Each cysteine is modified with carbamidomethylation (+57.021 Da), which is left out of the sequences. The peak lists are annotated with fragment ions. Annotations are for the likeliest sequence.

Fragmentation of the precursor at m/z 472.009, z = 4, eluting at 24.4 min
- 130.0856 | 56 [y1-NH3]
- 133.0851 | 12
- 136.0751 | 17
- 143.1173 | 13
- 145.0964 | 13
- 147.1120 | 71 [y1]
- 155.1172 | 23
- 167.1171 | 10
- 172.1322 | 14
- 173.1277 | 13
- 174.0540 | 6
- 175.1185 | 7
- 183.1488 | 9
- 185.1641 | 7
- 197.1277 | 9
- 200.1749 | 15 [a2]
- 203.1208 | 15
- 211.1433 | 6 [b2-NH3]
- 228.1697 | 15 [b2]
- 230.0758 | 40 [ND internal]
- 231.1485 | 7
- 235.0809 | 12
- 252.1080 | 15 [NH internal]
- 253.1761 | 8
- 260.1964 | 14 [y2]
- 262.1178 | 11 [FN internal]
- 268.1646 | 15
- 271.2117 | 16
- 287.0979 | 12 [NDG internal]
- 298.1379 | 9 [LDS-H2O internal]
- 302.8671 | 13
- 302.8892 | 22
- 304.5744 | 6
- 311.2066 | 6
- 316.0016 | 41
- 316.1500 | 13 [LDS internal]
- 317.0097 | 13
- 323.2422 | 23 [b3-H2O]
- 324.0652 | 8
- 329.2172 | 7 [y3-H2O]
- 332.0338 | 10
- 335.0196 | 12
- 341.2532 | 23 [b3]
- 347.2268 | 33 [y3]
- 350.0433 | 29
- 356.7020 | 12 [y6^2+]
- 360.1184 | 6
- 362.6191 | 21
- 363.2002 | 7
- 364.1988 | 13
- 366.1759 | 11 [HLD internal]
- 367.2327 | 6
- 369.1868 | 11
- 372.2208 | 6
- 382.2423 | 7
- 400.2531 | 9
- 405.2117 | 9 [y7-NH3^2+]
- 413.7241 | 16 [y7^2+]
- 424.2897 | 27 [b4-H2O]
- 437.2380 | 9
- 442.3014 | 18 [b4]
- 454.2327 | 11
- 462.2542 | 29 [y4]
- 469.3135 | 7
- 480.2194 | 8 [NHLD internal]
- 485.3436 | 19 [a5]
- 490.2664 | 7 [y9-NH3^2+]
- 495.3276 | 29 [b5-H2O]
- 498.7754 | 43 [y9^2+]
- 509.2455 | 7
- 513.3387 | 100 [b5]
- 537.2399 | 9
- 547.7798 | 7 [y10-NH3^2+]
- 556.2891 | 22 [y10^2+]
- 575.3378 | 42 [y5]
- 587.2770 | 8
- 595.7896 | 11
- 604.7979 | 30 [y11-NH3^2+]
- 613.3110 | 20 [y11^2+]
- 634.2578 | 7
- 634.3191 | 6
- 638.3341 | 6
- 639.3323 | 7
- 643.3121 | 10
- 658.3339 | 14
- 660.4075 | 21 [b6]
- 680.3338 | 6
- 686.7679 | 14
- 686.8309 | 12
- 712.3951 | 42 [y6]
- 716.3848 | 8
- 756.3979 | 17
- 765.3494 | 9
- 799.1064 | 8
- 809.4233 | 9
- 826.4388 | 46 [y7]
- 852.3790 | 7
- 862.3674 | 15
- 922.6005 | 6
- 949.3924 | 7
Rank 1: KVITAFNDGLNHLDSLK (0.99)
Calculated mass: 1884.0105 Da; Matched intensity: 57%; Bonds covered: 14 of 16; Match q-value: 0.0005; Order not fixed by the main ion series: K1-V2, G9-L10

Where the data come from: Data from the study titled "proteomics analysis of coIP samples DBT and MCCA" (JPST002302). The analysed material came from Mus musculus. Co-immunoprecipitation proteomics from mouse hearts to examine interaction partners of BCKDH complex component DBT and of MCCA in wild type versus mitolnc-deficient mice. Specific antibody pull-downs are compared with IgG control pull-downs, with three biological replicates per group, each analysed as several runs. Conditions of this sample: genotype: wild type; treatment: anti-DBT antibody pull-down. Proteins were digested with trypsin. Measured on Q Exactive (HCD).